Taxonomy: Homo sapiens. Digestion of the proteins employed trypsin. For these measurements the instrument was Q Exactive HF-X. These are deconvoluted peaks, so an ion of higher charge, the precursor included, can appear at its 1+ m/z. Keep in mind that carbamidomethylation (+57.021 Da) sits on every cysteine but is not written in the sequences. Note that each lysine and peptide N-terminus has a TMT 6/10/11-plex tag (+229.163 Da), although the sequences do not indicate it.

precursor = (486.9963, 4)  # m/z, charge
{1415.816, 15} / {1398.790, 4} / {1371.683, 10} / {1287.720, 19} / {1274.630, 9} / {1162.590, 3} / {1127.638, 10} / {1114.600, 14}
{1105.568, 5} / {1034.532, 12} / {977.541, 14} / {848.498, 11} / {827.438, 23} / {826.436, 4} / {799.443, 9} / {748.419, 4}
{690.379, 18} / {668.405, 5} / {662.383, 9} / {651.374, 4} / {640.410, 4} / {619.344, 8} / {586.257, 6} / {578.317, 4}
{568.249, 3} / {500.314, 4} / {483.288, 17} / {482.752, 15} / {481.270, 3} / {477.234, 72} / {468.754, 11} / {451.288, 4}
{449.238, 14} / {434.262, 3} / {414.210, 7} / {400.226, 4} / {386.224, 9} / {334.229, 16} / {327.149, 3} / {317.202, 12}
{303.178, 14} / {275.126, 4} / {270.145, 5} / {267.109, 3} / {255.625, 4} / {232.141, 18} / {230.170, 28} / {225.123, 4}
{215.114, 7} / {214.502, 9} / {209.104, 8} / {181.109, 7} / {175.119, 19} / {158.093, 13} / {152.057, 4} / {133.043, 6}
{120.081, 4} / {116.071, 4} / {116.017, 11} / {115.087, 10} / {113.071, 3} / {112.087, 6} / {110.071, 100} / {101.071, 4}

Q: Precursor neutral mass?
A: Multiplying (m/z − 1.00728) by 4 gives a neutral mass of 1943.956 Da.

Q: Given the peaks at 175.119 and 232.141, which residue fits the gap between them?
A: A residue mass of 57.021, that of glycine (G), matches the observed gap of 57.022.

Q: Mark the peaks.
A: 175.119 y1 +R, 232.141 y2 +G, 848.498 y5 +VCK, 977.541 y6 +E, 1114.600 y7 +H, 1274.630 y8 +C, 1371.683 y9 +P, 317.202 b1 +S, 477.234 b2 +C, 158.093 y1-NH3, 215.114 y2-NH3, 449.238 a2, 267.109 int(HE), 110.071 Imm-H, 112.087 Imm-R-NH3, 133.043 Imm-C(cam), 230.170 whole tag

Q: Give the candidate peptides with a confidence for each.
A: {"SCPPCHEVCKGR": "confident, 99%"}

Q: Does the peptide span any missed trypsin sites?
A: 1 missed: after K10.

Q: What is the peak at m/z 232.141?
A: It is y2 at m/z 232.141: the last 2 residues (GR), charge 1+.

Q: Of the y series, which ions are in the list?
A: y1, y2, y5, y6, y7, y8 and y9.

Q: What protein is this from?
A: Receptor tyrosine-protein kinase erbB-3 (ERBB3, P21860), residues 182 to 193.